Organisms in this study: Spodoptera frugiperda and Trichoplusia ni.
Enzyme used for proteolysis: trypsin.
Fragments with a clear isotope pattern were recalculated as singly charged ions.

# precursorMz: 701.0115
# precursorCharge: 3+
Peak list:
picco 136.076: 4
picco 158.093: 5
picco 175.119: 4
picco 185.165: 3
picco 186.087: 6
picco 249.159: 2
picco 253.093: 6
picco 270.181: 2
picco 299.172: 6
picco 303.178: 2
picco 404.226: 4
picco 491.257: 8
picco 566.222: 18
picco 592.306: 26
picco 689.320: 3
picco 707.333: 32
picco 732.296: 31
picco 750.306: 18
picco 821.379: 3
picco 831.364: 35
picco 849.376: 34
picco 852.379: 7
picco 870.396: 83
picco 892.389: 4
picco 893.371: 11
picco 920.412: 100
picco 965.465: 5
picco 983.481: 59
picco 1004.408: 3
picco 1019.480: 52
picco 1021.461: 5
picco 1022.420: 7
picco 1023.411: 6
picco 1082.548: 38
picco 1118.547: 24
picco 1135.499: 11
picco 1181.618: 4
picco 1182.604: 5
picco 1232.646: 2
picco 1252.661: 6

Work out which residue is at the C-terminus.
R = arginine.

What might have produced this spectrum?
HDPTDPSVAVVLYDTSTQR
ID confidence: 99%

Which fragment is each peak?
immonium Y 136.08, y1-NH3 158.09, y1 175.12, b2 253.09, VAV internal 270.18, y2 303.18, y3 404.23, y4 491.26, b5 566.22, y5 592.31, y6-H2O 689.32, y6 707.33, b7-H2O 732.30, b7 750.31, a8 821.38, b8-H2O 831.36, b8 849.38, y7-H2O 852.38, y7 870.40, b9 920.41, y8-H2O 965.47, y8 983.48, b10 1019.48, y9 1082.55, b11 1118.55, y10 1181.62, y11 1252.66

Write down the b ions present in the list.
b2, b5, b7, b8, b9, b10 and b11.

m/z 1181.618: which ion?
The m/z 1181.618 peak is y10, meaning the last 10 residues (VVLYDTSTQR), charge 1+.